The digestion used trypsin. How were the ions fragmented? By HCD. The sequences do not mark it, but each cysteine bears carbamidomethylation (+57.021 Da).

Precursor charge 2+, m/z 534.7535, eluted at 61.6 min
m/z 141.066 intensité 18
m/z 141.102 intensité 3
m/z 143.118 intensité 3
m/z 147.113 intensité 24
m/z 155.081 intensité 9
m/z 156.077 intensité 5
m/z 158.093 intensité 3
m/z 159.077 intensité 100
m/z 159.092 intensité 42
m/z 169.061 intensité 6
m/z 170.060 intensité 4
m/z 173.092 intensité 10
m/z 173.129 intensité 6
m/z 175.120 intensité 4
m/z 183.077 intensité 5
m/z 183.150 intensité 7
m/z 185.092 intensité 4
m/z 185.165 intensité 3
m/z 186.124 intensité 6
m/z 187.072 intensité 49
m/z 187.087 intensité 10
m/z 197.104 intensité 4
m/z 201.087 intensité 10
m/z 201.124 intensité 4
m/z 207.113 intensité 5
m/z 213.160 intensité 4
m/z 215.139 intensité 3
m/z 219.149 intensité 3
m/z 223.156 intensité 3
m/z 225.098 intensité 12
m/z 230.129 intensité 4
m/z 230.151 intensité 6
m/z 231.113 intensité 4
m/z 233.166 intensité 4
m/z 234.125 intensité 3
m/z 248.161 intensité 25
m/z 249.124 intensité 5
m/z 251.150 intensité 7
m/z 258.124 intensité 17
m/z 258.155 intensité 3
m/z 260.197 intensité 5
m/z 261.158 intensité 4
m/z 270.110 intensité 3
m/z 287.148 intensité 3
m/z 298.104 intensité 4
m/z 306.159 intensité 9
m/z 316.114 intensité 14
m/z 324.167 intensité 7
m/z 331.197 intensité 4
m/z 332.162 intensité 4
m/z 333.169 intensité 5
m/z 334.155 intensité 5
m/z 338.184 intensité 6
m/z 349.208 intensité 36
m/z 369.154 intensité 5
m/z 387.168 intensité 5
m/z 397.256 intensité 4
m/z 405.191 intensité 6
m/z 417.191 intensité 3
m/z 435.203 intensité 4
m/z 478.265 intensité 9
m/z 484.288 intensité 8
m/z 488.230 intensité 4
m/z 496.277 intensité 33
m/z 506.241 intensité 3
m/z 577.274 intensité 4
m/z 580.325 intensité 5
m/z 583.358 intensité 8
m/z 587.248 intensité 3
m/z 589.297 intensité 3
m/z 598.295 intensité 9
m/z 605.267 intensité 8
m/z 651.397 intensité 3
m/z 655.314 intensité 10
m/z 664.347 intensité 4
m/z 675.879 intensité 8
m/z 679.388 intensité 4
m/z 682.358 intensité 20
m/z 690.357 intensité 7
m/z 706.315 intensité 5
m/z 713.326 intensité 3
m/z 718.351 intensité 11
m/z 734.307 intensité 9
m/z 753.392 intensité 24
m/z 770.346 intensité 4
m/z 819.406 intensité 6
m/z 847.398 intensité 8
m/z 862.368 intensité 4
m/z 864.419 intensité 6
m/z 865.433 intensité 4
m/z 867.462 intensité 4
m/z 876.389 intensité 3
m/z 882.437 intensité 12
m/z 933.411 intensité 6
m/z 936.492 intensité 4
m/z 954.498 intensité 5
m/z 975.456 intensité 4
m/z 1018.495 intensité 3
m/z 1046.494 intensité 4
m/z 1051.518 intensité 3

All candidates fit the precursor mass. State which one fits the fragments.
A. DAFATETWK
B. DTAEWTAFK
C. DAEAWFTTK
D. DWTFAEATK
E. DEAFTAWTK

C
Matched fragment ions of the b and y series: 3 for A, 1 for B, 9 for C, 2 for D and 4 for E.

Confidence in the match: 99%
Peak annotations: 159.077 a2; 187.072 b2; 159.092 imm W; 349.208 y3; 496.277 y4; 248.161 y2; 753.392 y6; 147.113 y1; 682.358 y5; 258.124 internal AW; 316.114 b3; 882.437 y7; 201.087 internal AE; 173.092 internal AE-28; 478.265 y4-18; 306.159 internal WF-28; 864.419 y7-18; 169.061 b2-18; 405.191 internal AWF; 230.151 y2-18; 369.154 internal EAW-18; 249.124 internal FT; 387.168 internal EAW; 334.155 internal WF; 333.169 y5-17^2; 183.077 internal AE-18; 664.347 y5-18; 298.104 b3-18; 230.129 internal AW-28; 231.113 internal FT-18; 435.203 internal WFT; 331.197 y3-18; 506.241 internal AWFT; 417.191 internal WFT-18
Probable second peptide in the scan: IFRDGEEAGAYDGPRTADGIVSHLK (5+, m/z 535.67): 260.197 y2; 261.158 b2; 397.256 y3; 484.288 y4; 583.358 y5; 718.351 b6; 847.398 b7; 975.456 b9; 1046.494 b10